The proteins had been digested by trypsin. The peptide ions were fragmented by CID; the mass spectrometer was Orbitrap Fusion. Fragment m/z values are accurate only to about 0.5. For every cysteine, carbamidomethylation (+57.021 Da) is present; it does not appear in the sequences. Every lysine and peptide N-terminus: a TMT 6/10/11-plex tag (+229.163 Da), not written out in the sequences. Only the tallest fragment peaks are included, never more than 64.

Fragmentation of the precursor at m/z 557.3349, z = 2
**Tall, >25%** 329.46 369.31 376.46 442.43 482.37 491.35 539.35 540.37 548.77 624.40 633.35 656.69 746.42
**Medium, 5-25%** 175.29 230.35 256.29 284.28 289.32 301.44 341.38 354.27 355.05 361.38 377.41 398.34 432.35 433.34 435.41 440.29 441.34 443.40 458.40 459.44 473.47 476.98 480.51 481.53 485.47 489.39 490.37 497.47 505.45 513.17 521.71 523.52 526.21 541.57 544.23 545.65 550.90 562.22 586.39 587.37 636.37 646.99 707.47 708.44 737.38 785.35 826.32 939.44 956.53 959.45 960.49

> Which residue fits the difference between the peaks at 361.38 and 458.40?
The residue mass of proline (P) is 97.05, which matches the gap of 97.02.

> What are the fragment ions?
[(175.29, "y1 +R"), (361.38, "y2 +W"), (458.40, "y3 +P"), (329.46, "b1 +V"), (442.43, "b2 +L"), (656.69, "b4 +DV"), (440.29, "y3-H2O"), (441.34, "y3-NH3"), (301.44, "a1"), (548.77, "precursor-H2O²⁺"), (443.40, "b2 13C")]

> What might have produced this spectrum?
VLDVPWR
P(correct): 90%

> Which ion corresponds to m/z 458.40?
m/z 458.40 is y3: the last 3 residues (PWR), charge 1+.

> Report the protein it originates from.
Lymphocyte antigen 75 (Ly75, Q60767), residues 757 to 763.